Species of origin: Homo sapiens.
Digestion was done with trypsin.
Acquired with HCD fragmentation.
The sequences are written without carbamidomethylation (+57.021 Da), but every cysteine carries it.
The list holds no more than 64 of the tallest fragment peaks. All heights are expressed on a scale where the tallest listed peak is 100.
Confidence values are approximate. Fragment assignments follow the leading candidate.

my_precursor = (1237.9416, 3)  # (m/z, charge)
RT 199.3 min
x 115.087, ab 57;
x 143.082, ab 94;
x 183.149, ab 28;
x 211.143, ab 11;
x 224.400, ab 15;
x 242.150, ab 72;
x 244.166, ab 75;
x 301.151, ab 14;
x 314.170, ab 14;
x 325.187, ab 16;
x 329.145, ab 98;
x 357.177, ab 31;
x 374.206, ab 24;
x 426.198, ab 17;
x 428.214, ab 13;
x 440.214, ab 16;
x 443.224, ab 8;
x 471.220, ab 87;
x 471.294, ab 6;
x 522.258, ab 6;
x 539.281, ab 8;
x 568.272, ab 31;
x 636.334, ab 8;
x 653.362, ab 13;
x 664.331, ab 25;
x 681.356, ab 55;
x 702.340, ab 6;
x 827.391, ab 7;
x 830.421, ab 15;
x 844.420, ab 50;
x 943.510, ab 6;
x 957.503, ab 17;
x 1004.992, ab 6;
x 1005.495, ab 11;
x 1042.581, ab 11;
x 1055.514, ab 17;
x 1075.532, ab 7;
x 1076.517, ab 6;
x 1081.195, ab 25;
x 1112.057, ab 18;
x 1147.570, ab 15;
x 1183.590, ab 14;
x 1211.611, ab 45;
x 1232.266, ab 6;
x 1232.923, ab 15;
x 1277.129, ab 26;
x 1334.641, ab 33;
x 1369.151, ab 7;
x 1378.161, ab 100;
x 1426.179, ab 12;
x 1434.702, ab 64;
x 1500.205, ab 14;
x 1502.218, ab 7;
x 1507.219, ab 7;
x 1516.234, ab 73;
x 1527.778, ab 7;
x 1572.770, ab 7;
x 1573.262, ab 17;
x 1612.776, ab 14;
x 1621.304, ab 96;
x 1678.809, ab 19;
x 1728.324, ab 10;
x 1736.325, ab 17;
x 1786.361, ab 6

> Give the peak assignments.
y2+ +PK (244.166), y4+ +NI (471.294), y7+ +EET (830.421), y8+ +L (943.510), y9+ +V (1042.581), y13+ (1527.778), y18++ (1004.992), y19++ +T (1055.514), y20++ +L (1112.057), y21++ +A (1147.570), y23++ +GA (1211.611), y24++ +M (1277.129), y25++ +D (1334.641), y26++ +S (1378.161), y27++ +L (1434.702), y28++ +Y (1516.234), y29++ +I (1572.770), y30++ +P (1621.304), b1+ +(carb)-V (143.082), b2+ +V (242.150), b3+ +D (357.177), b4+ +N (471.220), b5+ +P (568.272), b6+ +I (681.356), b7+ +Y (844.420), b8+ +L (957.503), y26-H2O++ (1369.151), y27-NH3++ (1426.179), y28-H2O++ (1507.219), b6-NH3+ (664.331), b7-NH3+ (827.391), a1+ (115.087), a4+ (443.224), a6+ (653.362), precursor-NH3+++ (1232.266), internal-PI-CO (183.149), internal-PI (211.143), internal-NPI (325.187), internal-VDN (329.145), internal-PIY (374.206), internal-VDNP (426.198), internal-DNPI (440.214), y18++ isotope (1005.495), y29++ isotope (1573.262)

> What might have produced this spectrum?
(carb)-VVDNPIYLSDMGAALTGAESHELQDVLEETNIPK
Conf.: near certain, 99%

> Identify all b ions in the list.
b1, b2, b3, b4, b5, b6, b7 and b8.

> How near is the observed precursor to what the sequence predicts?
Theoretical m/z 1237.9401; mass error +1.2 ppm.